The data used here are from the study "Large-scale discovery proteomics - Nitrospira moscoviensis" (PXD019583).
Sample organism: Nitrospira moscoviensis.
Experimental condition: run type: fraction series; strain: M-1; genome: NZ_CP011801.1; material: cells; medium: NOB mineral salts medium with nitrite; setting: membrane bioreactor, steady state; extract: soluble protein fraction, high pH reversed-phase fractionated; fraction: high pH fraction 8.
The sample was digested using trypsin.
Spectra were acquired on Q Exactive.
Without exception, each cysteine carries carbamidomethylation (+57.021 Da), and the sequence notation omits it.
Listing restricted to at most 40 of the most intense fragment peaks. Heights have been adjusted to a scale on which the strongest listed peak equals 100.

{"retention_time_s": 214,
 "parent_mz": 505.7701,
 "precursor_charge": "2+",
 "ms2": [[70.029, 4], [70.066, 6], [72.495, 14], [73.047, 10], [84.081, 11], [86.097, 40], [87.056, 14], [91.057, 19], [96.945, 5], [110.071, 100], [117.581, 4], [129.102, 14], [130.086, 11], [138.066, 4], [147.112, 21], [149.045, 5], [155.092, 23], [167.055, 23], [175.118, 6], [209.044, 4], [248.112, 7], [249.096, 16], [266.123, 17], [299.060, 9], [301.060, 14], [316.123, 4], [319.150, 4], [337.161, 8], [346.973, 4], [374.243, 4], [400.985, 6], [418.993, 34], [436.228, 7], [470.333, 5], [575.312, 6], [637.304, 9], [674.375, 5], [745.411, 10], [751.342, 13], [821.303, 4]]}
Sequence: HQAVSNNIK
Posterior probability: 99%
PTMs: none
Calculated mass: 1009.5305 Da
Mass error: -4.8 ppm
Explained intensity: 61%
Backbone bonds with an ion: 6 of 8
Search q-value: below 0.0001
Source protein: DUF4365 domain-containing protein (NITMOv2_3731, A0A0K2GHL4)
Location: 387-395
Residues whose order the peaks leave open: H1-Q2, S5-N6
Interpreted peaks: y1 at 147.112, y3 at 374.243, y5 at 575.312, y6 at 674.375, y7 at 745.411, b2 at 266.123, b3 at 337.161, b4 at 436.228, b6 at 637.304, b7 at 751.342, y1-H2O at 129.102, y1-NH3 at 130.086, b2-H2O at 248.112, b2-NH3 at 249.096, b3-H2O at 319.150, internal SNN at 316.123, imm. K-NH3 at 84.081, imm. L/I at 86.097, imm. N at 87.056, imm. H at 110.071